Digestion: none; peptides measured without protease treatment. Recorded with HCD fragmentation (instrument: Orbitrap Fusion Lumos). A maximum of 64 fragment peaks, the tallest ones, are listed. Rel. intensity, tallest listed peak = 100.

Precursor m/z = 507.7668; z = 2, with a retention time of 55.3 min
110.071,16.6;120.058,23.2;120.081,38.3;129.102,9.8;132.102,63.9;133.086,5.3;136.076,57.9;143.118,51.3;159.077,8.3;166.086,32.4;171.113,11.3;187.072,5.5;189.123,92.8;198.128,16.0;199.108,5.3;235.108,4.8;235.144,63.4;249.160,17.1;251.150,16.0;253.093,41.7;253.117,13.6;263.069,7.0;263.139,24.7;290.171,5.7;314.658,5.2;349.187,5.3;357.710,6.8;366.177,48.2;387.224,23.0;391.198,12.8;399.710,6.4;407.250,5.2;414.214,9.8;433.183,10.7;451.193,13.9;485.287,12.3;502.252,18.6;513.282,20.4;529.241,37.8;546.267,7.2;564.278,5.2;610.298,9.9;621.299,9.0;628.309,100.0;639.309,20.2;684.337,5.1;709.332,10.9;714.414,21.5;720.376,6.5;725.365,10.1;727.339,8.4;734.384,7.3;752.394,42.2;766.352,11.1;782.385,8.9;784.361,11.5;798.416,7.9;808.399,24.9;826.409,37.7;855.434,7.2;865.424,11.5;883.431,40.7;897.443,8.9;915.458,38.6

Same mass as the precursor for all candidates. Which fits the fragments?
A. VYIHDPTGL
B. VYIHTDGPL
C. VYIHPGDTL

Choice A (VYIHDPTGL).

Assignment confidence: firm
Interpreted peaks: immonium H 110.071, y1 132.102, immonium Y 136.076, internal TG 159.077, y2-H2O 171.113, y2 189.123, internal PT 199.108, a2 235.144, internal IH 251.150, internal HD 253.093, b2 263.139, y3 290.171, b5^2 314.658, internal IHD 366.177, y4 387.224, internal YIH 414.214, internal HDPT 451.193, a4 485.287, y5 502.252, b4 513.282, internal YIHD 529.241, b5-H2O 610.298, y6-H2O 621.299, b5 628.309, y6 639.309, b6 725.365, y7-H2O 734.384, y7 752.394, a7 798.416, b7-H2O 808.399, b7 826.409, a8 855.434, b8-H2O 865.424, b8 883.431, y8-H2O 897.443, y8 915.458